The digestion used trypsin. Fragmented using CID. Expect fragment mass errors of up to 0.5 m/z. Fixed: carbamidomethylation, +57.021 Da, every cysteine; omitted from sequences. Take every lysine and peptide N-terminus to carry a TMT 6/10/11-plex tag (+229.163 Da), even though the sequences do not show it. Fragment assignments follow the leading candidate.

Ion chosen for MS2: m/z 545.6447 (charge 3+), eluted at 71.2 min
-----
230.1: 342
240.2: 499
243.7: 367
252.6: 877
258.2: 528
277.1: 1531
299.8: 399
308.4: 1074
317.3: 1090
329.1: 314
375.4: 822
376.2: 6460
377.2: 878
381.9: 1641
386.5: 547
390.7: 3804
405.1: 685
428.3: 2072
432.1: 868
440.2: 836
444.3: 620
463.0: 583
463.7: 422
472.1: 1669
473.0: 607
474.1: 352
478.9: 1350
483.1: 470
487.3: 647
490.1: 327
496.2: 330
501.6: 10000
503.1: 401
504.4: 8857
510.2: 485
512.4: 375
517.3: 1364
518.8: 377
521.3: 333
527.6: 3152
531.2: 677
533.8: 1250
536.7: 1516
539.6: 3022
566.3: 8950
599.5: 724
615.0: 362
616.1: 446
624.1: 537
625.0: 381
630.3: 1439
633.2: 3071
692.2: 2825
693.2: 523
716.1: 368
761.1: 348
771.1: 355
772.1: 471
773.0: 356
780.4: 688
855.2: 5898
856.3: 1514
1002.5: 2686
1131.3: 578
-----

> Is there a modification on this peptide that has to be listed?
No reportable modification.

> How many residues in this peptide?
The peptide is 9 residues long.

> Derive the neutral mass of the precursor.
In daltons, 1633.912, from (m/z − 1.00728) × 3.

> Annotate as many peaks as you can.
376.2 (y1 +K), 504.4 (y2 +Q), 252.6 (y2++), 633.2 (y3 +E), 317.3 (y3++), 780.4 (y4 +F), 390.7 (y4++), 472.1 (y5++ +Y), 692.2 (b4), 855.2 (b5 +Y), 428.3 (b5++), 1002.5 (b6 +F), 501.6 (b6++), 566.3 (b7++ +E), 630.3 (b8++ +Q), 381.9 (y4-H2O++), 539.6 (precursor-H2O+++), 377.2 (y1 iso1), 693.2 (b4 iso1), 856.3 (b5 iso1)

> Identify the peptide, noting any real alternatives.
- YSVLYFEQK: confident